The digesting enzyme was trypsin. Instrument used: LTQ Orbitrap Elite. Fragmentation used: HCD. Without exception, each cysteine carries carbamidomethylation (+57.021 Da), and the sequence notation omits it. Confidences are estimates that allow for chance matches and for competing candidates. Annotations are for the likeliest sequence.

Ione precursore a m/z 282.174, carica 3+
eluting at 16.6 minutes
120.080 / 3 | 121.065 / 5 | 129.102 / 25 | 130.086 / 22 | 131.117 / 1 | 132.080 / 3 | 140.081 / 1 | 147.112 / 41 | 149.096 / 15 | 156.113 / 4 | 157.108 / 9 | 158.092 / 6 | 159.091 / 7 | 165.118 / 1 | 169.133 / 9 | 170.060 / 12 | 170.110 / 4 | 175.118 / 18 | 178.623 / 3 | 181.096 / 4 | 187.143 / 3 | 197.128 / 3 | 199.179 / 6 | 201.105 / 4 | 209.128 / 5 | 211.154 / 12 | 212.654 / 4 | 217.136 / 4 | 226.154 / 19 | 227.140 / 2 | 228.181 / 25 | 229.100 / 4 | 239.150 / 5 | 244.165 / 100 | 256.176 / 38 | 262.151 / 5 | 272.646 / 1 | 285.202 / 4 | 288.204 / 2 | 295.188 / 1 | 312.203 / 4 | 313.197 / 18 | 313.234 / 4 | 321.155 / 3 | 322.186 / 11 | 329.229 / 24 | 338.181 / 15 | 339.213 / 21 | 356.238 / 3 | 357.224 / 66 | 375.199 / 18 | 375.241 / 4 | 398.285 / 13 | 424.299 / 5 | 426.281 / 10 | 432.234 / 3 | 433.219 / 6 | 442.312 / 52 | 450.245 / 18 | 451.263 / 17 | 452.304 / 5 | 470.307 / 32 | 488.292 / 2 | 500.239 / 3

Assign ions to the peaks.
y1 (147.112) | y2 (244.165) | y4 (488.292) | b2 (256.176) | b3 (357.224) | b4 (470.307) | y1-18 (129.102) | y1-17 (130.086) | y2-18 (226.154) | y2-17 (227.140) | b2-17 (239.150) | b2-17^2 (120.080) | b3-18 (339.213) | b3-18^2 (170.110) | a2 (228.181) | a3 (329.229) | a4 (442.312) | int MP-28 (201.105) | int MP (229.100)

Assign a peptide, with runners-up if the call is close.
RVTIMPK - 99%

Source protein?
Histone H3.3 (H3-3A, P84243), residues 117 to 123 (shared; other genes: 5).